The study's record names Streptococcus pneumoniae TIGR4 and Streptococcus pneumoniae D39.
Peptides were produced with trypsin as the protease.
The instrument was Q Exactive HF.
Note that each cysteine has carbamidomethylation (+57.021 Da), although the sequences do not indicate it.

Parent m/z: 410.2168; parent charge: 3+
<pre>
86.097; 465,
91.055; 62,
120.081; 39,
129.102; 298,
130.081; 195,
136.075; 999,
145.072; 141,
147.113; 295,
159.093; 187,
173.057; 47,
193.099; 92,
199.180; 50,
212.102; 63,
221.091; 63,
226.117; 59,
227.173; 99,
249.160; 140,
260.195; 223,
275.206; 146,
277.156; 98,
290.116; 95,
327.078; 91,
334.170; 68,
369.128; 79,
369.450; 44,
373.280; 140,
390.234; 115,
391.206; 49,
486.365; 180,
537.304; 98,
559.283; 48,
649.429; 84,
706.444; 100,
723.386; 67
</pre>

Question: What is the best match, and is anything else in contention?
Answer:
- IYGTAWFDKK | 99%

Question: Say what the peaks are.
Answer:
y1	147.113
y2	275.206
y3	390.234
y4	537.304
y5	723.386
b2	277.156
y1-H2O	129.102
a2	249.160
int(YG-CO)	193.099
int(YG)	221.091
imm L/I	86.097
imm F	120.081
imm Y	136.075
imm W	159.093

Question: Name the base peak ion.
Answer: What appears at m/z 136.075 is imm Y, namely the immonium ion of tyrosine.